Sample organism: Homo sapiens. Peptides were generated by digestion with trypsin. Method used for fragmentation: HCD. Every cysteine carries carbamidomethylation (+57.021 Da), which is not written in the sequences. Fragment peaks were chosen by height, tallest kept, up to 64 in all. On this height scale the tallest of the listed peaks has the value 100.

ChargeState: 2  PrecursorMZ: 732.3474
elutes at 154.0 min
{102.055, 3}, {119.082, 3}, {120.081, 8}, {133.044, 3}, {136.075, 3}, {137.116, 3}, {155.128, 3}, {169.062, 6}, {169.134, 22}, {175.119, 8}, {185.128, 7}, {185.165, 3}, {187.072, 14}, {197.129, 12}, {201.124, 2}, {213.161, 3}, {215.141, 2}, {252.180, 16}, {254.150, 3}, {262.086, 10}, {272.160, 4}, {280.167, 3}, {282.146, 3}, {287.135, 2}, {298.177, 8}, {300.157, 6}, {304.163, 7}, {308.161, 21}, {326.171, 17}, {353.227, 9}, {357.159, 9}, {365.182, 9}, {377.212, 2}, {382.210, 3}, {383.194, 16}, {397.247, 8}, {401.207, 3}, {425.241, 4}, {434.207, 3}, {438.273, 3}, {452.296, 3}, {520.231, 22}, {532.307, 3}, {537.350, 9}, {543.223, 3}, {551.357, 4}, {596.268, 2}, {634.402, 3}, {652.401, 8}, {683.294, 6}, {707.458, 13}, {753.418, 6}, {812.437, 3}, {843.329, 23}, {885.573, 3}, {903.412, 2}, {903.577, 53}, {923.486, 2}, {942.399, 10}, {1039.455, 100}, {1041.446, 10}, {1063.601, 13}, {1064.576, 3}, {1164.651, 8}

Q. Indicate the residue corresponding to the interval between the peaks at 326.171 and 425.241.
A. With a residue mass of 99.068, valine (V) matches the gap of 99.070.

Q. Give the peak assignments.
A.
175.12: y1
304.16: y2
596.27: y4
683.29: y5
843.33: y6
942.40: y7
1039.46: y8
520.23: y8^2
326.17: b3
425.24: b4
287.14: y2-NH3
308.16: b3-H2O
298.18: a3
397.25: a4
357.16: internal PVC
102.06: E immonium
133.04: C(cam) immonium
136.08: Y immonium

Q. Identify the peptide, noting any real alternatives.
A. (pyro)-QTIVPVCSYEER (near certain, 99%)

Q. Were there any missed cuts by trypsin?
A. No missed cleavages.